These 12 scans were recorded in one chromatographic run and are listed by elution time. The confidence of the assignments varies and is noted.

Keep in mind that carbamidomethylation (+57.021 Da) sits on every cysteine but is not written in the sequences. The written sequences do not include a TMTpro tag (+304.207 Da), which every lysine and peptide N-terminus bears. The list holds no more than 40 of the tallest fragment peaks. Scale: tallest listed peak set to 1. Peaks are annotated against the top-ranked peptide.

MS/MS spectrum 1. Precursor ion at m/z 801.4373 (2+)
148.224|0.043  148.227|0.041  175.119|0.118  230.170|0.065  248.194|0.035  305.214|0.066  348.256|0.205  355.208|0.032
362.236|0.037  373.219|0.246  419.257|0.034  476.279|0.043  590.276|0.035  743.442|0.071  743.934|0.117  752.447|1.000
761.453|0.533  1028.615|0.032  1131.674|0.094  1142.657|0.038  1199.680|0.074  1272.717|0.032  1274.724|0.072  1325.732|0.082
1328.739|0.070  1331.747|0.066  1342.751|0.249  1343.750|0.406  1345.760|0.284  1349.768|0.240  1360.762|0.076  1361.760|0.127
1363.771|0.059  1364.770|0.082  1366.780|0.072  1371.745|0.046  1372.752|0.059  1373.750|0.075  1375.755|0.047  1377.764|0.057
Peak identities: y1 +R at 175.119, y3 +PT at 373.219, b1 +G at 362.236, b2 +G at 419.257, b3 +G at 476.279, y3-H2O at 355.208, y7-H3PO4 at 1028.615, y9-H3PO4 at 1142.657, b7-H3PO4 at 1131.674, precursor-H3PO4^2 at 752.447, whole tag at 305.214
Best candidate: GGGPGKS(ph)PTR
Chance of being right: 99%
Close rivals: none close
Modified residues: phosphorylation on S7
Taxon: Homo sapiens
Precursor neutral mass: 1600.860 Da
Residues the ladder does not order: P4-S7, P8-T9

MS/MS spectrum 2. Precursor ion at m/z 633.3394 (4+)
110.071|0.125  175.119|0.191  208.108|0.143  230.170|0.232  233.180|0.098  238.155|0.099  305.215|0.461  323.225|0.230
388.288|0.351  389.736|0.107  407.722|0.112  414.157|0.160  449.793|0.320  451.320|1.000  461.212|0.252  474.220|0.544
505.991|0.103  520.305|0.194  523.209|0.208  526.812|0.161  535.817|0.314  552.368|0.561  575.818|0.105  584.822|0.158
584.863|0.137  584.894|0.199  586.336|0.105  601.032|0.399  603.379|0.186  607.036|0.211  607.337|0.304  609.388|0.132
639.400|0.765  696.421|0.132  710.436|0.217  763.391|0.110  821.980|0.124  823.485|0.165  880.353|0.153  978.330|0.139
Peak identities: y1 +K at 451.320, y2 +T at 552.368, y3 +G at 609.388, y4 +S at 696.421, b2 +SQ at 520.305, b3 +S at 607.337, b5-H3PO4 at 763.391, whole tag at 305.215
Best candidate: SQSSS(ph)PQKQTSSGTK
Chance of being right: 65%
Close rivals: SQSS(ph)SPQKQTSSGTK - 15%; SQSSSPQKQTS(ph)SGTK - 10%; SQSSSPQKQT(ph)SSGTK - 5%
Positional isomers that this scan does not fully resolve.
Taxon: Homo sapiens
Precursor neutral mass: 2529.328 Da

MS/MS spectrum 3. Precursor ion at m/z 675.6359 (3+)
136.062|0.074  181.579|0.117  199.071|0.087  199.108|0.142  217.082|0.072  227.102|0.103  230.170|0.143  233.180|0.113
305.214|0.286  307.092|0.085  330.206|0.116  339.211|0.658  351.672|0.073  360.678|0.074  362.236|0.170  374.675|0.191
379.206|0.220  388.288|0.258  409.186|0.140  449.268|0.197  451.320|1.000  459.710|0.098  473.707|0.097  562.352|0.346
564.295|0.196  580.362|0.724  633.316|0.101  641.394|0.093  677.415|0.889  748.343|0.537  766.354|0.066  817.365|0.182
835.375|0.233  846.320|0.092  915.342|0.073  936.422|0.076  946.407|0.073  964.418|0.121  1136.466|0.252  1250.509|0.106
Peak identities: y1 +K at 451.320, y2 +E at 580.362, y3 +P at 677.415, y3^2 at 339.211, b1 +G at 362.236, b2 +S at 449.268, b3 +D at 564.295, b5 +S(ph)D at 846.320, y2-H2O at 562.352, y3-H2O^2 at 330.206, b4-H3PO4 at 633.316, b5-H3PO4 at 748.343, b6-H3PO4 at 835.375, b6-H2O at 915.342, b7-H3PO4 at 964.418, b9-H3PO4 at 1136.466, b10-H3PO4 at 1250.509, int(SE-H2O) at 199.071, int(PE-CO) at 199.108, int(SE) at 217.082, int(PE) at 227.102, whole tag at 305.214
Best candidate: GSDS(ph)DSEGDNPEK
Chance of being right: 98%
Close rivals: none close
Modified residues: phosphorylation on S4
Taxon: Homo sapiens
Precursor neutral mass: 2023.886 Da
Residues the ladder does not order: S4-D5, S6-N10

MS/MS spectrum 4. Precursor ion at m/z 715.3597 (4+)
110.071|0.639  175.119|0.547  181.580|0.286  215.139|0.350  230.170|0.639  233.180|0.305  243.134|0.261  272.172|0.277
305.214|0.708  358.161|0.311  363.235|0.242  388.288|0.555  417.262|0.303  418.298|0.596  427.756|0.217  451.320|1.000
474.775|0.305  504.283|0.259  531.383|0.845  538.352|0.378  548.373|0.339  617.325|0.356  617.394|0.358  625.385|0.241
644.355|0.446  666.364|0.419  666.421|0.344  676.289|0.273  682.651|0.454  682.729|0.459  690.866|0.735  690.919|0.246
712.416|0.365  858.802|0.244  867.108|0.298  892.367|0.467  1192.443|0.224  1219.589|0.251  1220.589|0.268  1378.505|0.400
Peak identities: y1 +R at 175.119, y2 +P at 272.172, y4^2 +EK at 417.262, y5^2 +D at 474.775, precursor-H3PO4^4 at 690.866, whole tag at 305.214
Best candidate: SS(ph)SISEEKGDSDDEKPR
Chance of being right: 40%
Close rivals: SSS(ph)ISEEKGDSDDEKPR - 25%; S(ph)SSISEEKGDSDDEKPR - 10%; SSSIS(ph)EEKGDSDDEKPR - 10%
Positional isomers that this scan does not fully resolve.
Taxon: Homo sapiens
Precursor neutral mass: 2857.410 Da

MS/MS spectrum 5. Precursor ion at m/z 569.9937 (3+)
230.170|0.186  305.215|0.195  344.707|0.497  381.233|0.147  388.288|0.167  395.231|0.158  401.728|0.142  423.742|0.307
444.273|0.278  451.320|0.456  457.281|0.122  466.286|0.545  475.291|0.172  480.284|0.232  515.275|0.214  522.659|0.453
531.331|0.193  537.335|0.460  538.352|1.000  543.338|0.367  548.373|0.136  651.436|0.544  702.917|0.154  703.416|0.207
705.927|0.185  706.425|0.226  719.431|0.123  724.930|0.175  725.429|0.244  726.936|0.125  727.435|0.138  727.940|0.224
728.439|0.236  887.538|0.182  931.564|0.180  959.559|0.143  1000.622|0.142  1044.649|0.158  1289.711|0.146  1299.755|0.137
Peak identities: y1 +K at 451.320, y2 +S at 538.352, y3 +I at 651.436, b4-H3PO4^2 at 344.707, b5-H3PO4^2 at 395.231, b6-H3PO4^2 at 423.742, b7-H3PO4 at 959.559, b7-H3PO4^2 at 480.284, precursor-H3PO4^3 at 537.335, whole tag at 305.215
Best candidate: RGTS(ph)TGIISK
Chance of being right: 80%
Close rivals: RGT(ph)STGIISK - 10%; RGTST(ph)GIISK - 5%
Positional isomers that this scan does not fully resolve.
Taxon: Homo sapiens
Precursor neutral mass: 1706.959 Da

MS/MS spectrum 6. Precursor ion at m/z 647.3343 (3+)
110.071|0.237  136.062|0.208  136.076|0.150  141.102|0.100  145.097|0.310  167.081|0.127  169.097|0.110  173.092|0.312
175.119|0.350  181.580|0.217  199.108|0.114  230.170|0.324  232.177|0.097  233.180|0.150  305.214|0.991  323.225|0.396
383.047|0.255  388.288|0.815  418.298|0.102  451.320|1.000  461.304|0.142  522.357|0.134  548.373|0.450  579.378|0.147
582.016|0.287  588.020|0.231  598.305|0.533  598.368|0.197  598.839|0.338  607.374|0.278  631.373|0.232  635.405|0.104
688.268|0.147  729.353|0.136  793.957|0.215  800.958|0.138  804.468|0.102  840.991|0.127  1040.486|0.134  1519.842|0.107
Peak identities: y1 +K at 451.320, y2 +P at 548.373, b4 at 729.353, b4-H3PO4 at 631.373, whole tag at 305.214
Best candidate: GSLS(ph)PARSAT(ph)PK
Chance of being right: 60%
Close rivals: GSLS(ph)PARS(ph)ATPK - 15%; GS(ph)LSPARSAT(ph)PK - 10%
Positional isomers that this scan does not fully resolve.
Taxon: Homo sapiens
Precursor neutral mass: 1938.981 Da

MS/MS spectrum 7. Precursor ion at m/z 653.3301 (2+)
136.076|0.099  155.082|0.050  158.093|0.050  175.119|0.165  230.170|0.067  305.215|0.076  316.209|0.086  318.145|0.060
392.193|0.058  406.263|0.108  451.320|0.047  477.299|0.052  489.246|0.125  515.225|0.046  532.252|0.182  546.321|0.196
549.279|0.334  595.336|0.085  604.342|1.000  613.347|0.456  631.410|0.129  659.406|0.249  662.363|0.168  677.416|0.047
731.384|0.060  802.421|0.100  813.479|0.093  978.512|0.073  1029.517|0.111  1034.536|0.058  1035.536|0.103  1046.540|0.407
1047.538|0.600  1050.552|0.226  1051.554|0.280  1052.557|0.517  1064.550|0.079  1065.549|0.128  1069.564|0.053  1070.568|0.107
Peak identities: y1 +R at 175.119, y5 at 549.279, y6 +L at 662.363, b1 +T at 406.263, b2 +A at 477.299, y1-NH3 at 158.093, y5-NH3 at 532.252, y7-H3PO4 at 731.384, y8-H3PO4 at 802.421, b3-H3PO4 at 546.321, b4-H3PO4 at 659.406, b6-H3PO4 at 813.479, precursor-H3PO4^2 at 604.342, int(PG) at 155.082, int(PGY) at 318.145, imm. Y at 136.076, whole tag at 305.215
Best candidate: TAS(ph)LPGYGR
Chance of being right: 99%
Close rivals: none close
Modified residues: phosphorylation on S3
Taxon: Homo sapiens
Precursor neutral mass: 1304.646 Da
Residues the ladder does not order: P5-G8

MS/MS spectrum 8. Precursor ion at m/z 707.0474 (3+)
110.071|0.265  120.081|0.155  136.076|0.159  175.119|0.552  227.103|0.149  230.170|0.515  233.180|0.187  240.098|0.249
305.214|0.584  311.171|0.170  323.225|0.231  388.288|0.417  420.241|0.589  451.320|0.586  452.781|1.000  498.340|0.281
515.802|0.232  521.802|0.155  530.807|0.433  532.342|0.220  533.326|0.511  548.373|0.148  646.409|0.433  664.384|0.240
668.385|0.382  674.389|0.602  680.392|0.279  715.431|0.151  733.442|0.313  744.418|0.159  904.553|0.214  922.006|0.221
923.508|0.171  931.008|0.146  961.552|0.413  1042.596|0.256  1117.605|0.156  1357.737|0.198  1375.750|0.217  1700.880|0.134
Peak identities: y1 +R at 175.119, y5 at 904.553, y5^2 at 452.781, b1 +D at 420.241, b2 +L at 533.326, b3 +I at 646.409, b4 +S at 733.442, b6 +LD at 961.552, y7-H3PO4^2 at 530.807, y10-H3PO4 at 1375.750, b4-H2O at 715.431, b8-H3PO4 at 1117.605, precursor-H3PO4^3 at 674.389, whole tag at 305.214
Best candidate: DLISLDSS(ph)PAKER
Chance of being right: 85%
Close rivals: DLISLDS(ph)SPAKER - 15%
Positional isomers that this scan does not fully resolve.
Modified residues: phosphorylation on S8
Taxon: Homo sapiens
Precursor neutral mass: 2118.120 Da
Residues the ladder does not order: L5-D6, S7-S8, P9-E12

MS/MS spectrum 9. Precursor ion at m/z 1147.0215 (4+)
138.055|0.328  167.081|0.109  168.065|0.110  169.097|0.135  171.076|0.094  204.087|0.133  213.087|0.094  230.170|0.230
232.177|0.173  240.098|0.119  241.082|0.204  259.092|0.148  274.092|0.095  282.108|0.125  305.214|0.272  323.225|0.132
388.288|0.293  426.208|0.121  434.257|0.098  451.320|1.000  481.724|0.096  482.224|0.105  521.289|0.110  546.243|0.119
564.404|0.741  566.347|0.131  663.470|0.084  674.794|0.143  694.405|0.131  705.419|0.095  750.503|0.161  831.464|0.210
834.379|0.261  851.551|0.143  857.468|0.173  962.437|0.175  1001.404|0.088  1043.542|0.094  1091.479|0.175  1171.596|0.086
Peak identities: y1 +K at 451.320, y2 +L at 564.404, y3 +V at 663.470, y4 +S at 750.503, y5 +T at 851.551, b1 +E at 434.257, b2 +S at 521.289, b5-H3PO4 at 834.379, b6-H3PO4 at 962.437, b7-H3PO4 at 1091.479, int(EE-H2O) at 241.082, int(EE) at 259.092, whole tag at 305.214
Best candidate: ESES(ph)DQEQEEEIDM(ox)TSEKNDETESTETSVLK
Chance of being right: 85%
Close rivals: none close
Modified residues: phosphorylation on S4 and oxidation on M14
Taxon: Homo sapiens
Precursor neutral mass: 4584.057 Da
Residues the ladder does not order: E3-E26

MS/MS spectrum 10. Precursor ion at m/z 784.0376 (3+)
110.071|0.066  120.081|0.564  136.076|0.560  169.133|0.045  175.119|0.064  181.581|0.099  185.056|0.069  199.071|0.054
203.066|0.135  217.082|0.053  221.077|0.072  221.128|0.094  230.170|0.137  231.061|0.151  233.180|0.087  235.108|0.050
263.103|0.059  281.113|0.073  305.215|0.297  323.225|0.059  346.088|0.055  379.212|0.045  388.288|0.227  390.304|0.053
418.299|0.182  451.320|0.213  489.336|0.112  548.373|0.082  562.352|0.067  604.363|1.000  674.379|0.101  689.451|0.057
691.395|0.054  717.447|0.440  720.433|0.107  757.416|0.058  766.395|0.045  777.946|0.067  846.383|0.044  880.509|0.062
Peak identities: y2 +DS at 221.077, b1 +L at 418.299, b2 +A at 489.336, b3 +D at 604.363, b4 +L at 717.447, b5 +Y at 880.509, y2-H2O at 203.066, a1 at 390.304, a4 at 689.451, int(DT-H2O) at 199.071, int(DT) at 217.082, int(DD) at 231.061, int(FD-CO) at 235.108, int(FD) at 263.103, int(DDD) at 346.088, imm. F at 120.081, imm. Y at 136.076, whole tag at 305.215
Best candidate: LADLYGS(ph)KDTFDDDS
Chance of being right: 45%
Close rivals: LADLYGSKDT(ph)FDDDS - 40%
Positional isomers that this scan does not fully resolve.
Taxon: Homo sapiens
Precursor neutral mass: 2349.091 Da

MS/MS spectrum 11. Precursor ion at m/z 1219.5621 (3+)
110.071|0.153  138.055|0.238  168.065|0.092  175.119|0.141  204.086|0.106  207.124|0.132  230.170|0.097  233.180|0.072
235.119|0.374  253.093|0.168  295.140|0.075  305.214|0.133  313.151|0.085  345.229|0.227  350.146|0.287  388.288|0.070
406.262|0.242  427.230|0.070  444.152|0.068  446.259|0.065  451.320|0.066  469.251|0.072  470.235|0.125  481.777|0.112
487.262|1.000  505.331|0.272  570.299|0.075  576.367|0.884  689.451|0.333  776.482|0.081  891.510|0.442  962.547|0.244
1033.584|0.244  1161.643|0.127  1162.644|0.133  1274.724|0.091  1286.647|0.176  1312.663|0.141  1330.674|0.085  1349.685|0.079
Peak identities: y1 +R at 175.119, y5 at 487.262, b1 +T at 406.262, b2 +V at 505.331, b3 +A at 576.367, b4 +I at 689.451, b5 +S at 776.482, b6 +D at 891.510, b7 +A at 962.547, b8 +A at 1033.584, b9 +Q at 1161.643, b10 +L at 1274.724, y5-H2O at 469.251, y5-NH3 at 470.235, y6-H3PO4 at 570.299, y14-H3PO4 at 1330.674, int(PH-CO) at 207.124, int(PH) at 235.119, int(HD) at 253.093, int(PGGT) at 313.151, int(PHD) at 350.146, imm. H at 110.071, whole tag at 305.214, b9+i at 1162.644
Best candidate: TVAISDAAQLPHDYCTT(ph)PGGTLFSTT(ph)PGGTR
Chance of being right: 50%
Close rivals: TVAISDAAQLPHDY(ph)CTTPGGTLFSTT(ph)PGGTR - 15%; TVAISDAAQLPHDYCT(ph)TPGGTLFSTT(ph)PGGTR - 10%
Positional isomers that this scan does not fully resolve.
Precursor neutral mass: 3655.664 Da

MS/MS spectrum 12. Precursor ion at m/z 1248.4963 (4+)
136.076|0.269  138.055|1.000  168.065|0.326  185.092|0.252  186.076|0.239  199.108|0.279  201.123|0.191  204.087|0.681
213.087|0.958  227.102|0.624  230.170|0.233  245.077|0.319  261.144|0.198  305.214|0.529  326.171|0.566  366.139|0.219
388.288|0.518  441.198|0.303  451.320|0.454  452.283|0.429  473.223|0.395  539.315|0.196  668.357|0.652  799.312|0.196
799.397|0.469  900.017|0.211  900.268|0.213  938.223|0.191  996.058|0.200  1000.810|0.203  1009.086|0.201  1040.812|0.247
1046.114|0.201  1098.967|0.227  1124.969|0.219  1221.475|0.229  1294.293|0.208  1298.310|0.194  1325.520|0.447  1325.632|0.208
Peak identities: y2 +LE at 261.144, y4 +PD at 473.223, b1 +F at 452.283, b2 +S at 539.315, b3 +E at 668.357, b4 +M at 799.397, whole tag at 305.214
Best candidate: FSEMM(ox)NNMGGDEDVDLPEVDGADDDS(ph)QDS(ph)DDEKMPDLE
Chance of being right: 35%
Close rivals: FSEMMNNM(ox)GGDEDVDLPEVDGADDDS(ph)QDS(ph)DDEKMPDLE - 15%; FSEMMNNMGGDEDVDLPEVDGADDDS(ph)QDS(ph)DDEKM(ox)PDLE - 5%
Positional isomers that this scan does not fully resolve.
Precursor neutral mass: 4989.956 Da

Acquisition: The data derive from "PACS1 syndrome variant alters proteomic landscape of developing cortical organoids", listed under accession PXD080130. Sample origin: Homo sapiens. The digesting enzyme was trypsin. Spectra from Orbitrap Fusion Lumos, fragmentation method HCD.